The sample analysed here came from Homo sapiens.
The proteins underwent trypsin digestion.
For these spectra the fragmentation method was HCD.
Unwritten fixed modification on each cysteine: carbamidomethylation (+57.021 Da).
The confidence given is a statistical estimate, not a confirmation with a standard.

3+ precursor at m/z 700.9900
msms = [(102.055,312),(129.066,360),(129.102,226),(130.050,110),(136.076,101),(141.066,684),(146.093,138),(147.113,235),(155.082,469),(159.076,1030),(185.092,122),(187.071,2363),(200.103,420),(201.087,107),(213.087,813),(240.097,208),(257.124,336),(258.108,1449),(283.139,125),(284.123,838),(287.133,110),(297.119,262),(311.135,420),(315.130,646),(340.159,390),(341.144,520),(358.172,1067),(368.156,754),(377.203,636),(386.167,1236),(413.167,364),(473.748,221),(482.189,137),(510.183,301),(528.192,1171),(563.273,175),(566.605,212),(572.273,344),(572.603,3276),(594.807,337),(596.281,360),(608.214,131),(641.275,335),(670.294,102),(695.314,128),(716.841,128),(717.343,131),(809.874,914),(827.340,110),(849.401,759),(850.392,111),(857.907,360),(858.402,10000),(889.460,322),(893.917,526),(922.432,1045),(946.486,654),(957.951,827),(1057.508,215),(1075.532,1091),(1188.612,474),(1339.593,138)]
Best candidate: GEAGAPGEEDIQ(deam)GPTKADTEK [99%]
Modified residues: deamidation on Q12; Chemical formula: C86H137N23O38; Matched intensity: 78%; Cleavages seen: 13 of 20; Measured neutral mass: 2099.948 Da; Residues whose order the peaks leave open: G1-E2, G7-E8, E9-D10, P14-K16, A17-D18, T19-E20
Peak annotations:
- imm. E, 102.055
- int AG, 129.066
- y1-H2O, 129.102
- y1, 147.113
- int PG, 155.082
- a2, 159.076
- b2, 187.071
- int AGA, 200.103
- int EA, 201.087
- b3-H2O, 240.097
- b3, 258.108
- int GAPG, 283.139
- int PGE, 284.123
- a4, 287.133
- b4-H2O, 297.119
- b4, 315.130
- a5, 358.172
- b5-H2O, 368.156
- y3, 377.203
- b5, 386.167
- int PGEE, 413.167
- y9++, 473.748
- int PGEED, 528.192
- y5, 563.273
- y11++, 594.807
- int PGEEDI, 641.275
- precursor-NH3+++, 695.314
- y13++, 716.841
- y13++ 13C, 717.343
- y15++, 809.874
- y16-H2O++, 849.401
- y16++, 858.402
- y8, 889.460
- y17++, 893.917
- y18++, 922.432
- y9, 946.486
- y19++, 957.951
- y10-H2O, 1057.508
- y10, 1075.532
- y11, 1188.612